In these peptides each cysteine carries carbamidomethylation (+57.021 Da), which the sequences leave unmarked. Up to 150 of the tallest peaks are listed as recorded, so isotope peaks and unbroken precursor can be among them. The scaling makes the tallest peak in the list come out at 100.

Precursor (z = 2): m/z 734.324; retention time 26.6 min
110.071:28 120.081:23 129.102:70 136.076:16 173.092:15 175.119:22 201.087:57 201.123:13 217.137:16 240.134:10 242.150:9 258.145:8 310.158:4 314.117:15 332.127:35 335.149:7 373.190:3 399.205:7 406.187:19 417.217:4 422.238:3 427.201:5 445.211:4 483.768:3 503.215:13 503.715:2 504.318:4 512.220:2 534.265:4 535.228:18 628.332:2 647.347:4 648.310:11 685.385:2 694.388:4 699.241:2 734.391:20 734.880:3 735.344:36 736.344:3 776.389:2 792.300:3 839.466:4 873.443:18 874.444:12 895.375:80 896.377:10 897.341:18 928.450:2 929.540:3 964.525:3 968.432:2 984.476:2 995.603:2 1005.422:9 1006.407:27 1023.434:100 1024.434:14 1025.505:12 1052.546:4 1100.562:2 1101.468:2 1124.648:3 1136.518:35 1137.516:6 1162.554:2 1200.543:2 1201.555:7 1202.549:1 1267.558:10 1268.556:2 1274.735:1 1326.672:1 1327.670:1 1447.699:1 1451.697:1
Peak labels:
1023.434 → y8
895.375 → y7
201.087 → b2
1136.518 → y9
332.127 → b3
1006.407 → y8-NH3
175.119 → y1
406.187 → y3
535.228 → y4
173.092 → a2
314.117 → b3-H2O
1024.434 → y8+i
201.123 → internal SL
503.215 → y8-H2O²⁺
648.310 → y5
896.377 → y7+i
1267.558 → y10
242.150 → internal IQ
1005.422 → y8-H2O
335.149 → y2
1137.516 → y9+i
427.201 → b4-H2O
417.217 → a4
445.211 → b4
373.190 → internal MIQ
503.715 → y8-H2O²⁺+i
512.220 → y8²⁺
1268.556 → y10+i
What it could be:
- EAMIQCSLEACR | 99%
Monoisotopic mass: 1466.6316 Da
Matched intensity: 59%
Bond coverage: 9 of 11
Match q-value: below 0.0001
Order not shown by the fragments: E1-A2, C6-S7

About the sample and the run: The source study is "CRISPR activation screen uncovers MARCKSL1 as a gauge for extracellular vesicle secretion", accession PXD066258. The specimen is from Homo sapiens. The enzyme used for digestion was trypsin. Fragmentation: HCD.